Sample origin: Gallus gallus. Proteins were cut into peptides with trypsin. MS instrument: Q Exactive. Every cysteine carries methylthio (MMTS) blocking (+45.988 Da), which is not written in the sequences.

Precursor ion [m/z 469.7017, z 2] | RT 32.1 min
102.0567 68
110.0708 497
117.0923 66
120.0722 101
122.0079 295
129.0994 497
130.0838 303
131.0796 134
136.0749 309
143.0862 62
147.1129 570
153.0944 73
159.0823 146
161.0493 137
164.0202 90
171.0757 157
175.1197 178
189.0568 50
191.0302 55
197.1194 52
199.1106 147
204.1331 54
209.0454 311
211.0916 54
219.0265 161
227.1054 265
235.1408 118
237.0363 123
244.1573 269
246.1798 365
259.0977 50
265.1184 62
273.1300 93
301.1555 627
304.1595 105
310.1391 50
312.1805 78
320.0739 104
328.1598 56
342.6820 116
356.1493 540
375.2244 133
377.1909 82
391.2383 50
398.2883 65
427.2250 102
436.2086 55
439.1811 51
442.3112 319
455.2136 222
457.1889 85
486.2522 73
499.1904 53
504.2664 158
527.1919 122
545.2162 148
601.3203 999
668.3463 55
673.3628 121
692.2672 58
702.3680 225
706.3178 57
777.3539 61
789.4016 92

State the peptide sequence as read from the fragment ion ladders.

The precursor ion at m/z 469.7017 carries charge 2+, so its neutral mass is 937.389 Da.

The y-ion series, read from the C-terminus, with a start of 19.018 (water plus a proton):
y1 147.1129: +128.0951 = K
y2 246.1798: +99.0669 = V
y3 375.2244: +129.0446 = E
y4 504.2664: +129.0420 = E
y5 601.3203: +97.0539 = P
y6 702.3680: +101.0477 = T
y7 789.4016: +87.0336 = S
Final y -> MH+: 148.99 = C(+45.99)

Matched to CSTPEEVK, 937.389 Da calc.

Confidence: 99%
Peaks accounted for: 122.0079 -> a1+ | 147.1129 -> y1+ | 219.0265 -> b2-H2O+ | 237.0363 -> b2+ | 246.1798 -> y2+ | 320.0739 -> b3-H2O+ | 342.6820 -> y6-H2O++ | 375.2244 -> y3+ | 455.2136 -> internal PEEV | 486.2522 -> y4-H2O+ | 504.2664 -> y4+ | 601.3203 -> y5+ | 702.3680 -> y6+ | 789.4016 -> y7+